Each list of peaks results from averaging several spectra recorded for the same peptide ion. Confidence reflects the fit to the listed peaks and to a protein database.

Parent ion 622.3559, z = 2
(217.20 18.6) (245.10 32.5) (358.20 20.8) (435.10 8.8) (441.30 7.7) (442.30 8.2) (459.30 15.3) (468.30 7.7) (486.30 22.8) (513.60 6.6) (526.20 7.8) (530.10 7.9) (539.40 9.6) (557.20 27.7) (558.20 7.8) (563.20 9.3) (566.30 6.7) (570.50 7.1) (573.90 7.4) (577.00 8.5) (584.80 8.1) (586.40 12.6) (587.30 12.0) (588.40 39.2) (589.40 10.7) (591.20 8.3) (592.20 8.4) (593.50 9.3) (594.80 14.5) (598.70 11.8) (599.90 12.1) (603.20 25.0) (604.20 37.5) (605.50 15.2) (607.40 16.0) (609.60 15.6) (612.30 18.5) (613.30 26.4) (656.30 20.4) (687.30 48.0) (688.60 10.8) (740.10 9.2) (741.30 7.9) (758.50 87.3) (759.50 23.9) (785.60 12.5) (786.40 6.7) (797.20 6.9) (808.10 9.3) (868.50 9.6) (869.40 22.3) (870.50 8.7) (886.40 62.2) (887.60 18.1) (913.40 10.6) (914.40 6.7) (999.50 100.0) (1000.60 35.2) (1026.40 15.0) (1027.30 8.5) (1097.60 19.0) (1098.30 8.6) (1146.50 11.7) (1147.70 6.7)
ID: PFLQAVEQLAK [very high]
PTMs: none; Molecular formula: C58H94N14O16; Theoretical neutral mass: 1242.6972 Da; Explained intensity: 68%
Fragment annotation:
(217.20 18.6)(a2+) (245.10 32.5)(b2+) (358.20 20.8)(b3+) (435.10 8.8)(unknown) (441.30 7.7)(y4-H2O+) (442.30 8.2)(y4-NH3+) (459.30 15.3)(y4+) (468.30 7.7)(b4-H2O+) (486.30 22.8)(b4+) (513.60 6.6)(unknown) (526.20 7.8)(unknown) (530.10 7.9)(unknown) (539.40 9.6)(b5-H2O+) (557.20 27.7)(b5+) (558.20 7.8)(b5+ isotope) (563.20 9.3)(unknown) (566.30 6.7)(unknown) (570.50 7.1)(unknown) (573.90 7.4)(y10++) (577.00 8.5)(unknown) (584.80 8.1)(unknown) (586.40 12.6)(unknown) (587.30 12.0)(unknown) (588.40 39.2)(y5+) (589.40 10.7)(y5+ isotope) (591.20 8.3)(unknown) (592.20 8.4)(unknown) (593.50 9.3)(unknown) (594.80 14.5)(unknown) (598.70 11.8)(unknown) (599.90 12.1)(unknown) (603.20 25.0)(unknown) (604.20 37.5)(unknown) (605.50 15.2)(unknown) (607.40 16.0)(unknown) (609.60 15.6)(unknown) (612.30 18.5)(unknown) (613.30 26.4)(parent-H2O++) (656.30 20.4)(b6+) (687.30 48.0)(y6+) (688.60 10.8)(unknown) (740.10 9.2)(unknown) (741.30 7.9)(unknown) (758.50 87.3)(y7+) (759.50 23.9)(y7+ isotope) (785.60 12.5)(unknown) (786.40 6.7)(unknown) (797.20 6.9)(unknown) (808.10 9.3)(unknown) (868.50 9.6)(y8-H2O+) (869.40 22.3)(y8-NH3+) (870.50 8.7)(y8-NH3+ isotope) (886.40 62.2)(y8+) (887.60 18.1)(y8+ isotope) (913.40 10.6)(b8+) (914.40 6.7)(b8+ isotope) (999.50 100.0)(y9+) (1000.60 35.2)(y9+ isotope) (1026.40 15.0)(b9+) (1027.30 8.5)(b9+ isotope) (1097.60 19.0)(b10+) (1098.30 8.6)(unknown) (1146.50 11.7)(y10+) (1147.70 6.7)(y10+ isotope)

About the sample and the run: Sample species: Schizosaccharomyces pombe. Fragmentation by CID. Fragment masses are of low resolution, good to about 0.5 m/z.